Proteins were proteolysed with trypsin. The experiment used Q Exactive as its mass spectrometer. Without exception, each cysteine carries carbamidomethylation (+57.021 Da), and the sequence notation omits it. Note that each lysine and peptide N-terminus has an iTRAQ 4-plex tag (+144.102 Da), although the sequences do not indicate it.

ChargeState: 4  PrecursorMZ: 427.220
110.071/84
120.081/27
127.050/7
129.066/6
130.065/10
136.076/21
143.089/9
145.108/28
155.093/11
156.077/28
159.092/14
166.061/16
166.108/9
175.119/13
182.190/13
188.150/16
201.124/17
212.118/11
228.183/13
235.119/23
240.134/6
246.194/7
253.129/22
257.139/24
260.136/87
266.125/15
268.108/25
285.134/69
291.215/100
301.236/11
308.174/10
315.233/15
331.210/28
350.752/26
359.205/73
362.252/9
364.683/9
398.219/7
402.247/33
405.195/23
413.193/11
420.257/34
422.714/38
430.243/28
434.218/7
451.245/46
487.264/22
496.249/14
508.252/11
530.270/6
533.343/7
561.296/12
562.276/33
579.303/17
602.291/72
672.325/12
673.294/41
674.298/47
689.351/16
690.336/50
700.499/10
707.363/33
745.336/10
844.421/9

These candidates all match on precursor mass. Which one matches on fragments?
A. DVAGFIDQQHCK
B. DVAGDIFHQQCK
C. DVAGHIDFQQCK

Select B (DVAGDIFHQQCK). Matched b and y fragment ions: 8 for A, 12 for B and 8 for C.

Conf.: secure, 99%
Fragment annotation:
* 110.071 = immonium H
* 120.081 = immonium F
* 129.066 = int(AG)
* 145.108 = intact tag
* 257.139 = int(FH-28)
* 260.136 = b1
* 266.125 = int(HQ)
* 285.134 = int(FH)
* 291.215 = y1
* 331.210 = a2
* 359.205 = b2
* 398.219 = int(IFH)
* 402.247 = a3
* 413.193 = int(FHQ)
* 422.714 = y5^2
* 430.243 = b3
* 434.218 = y2-17
* 451.245 = y2
* 487.264 = b4
* 496.249 = y6^2
* 561.296 = y3-18
* 562.276 = y3-17
* 579.303 = y3
* 602.291 = b5
* 689.351 = y4-18
* 690.336 = y4-17
* 707.363 = y4
* 844.421 = y5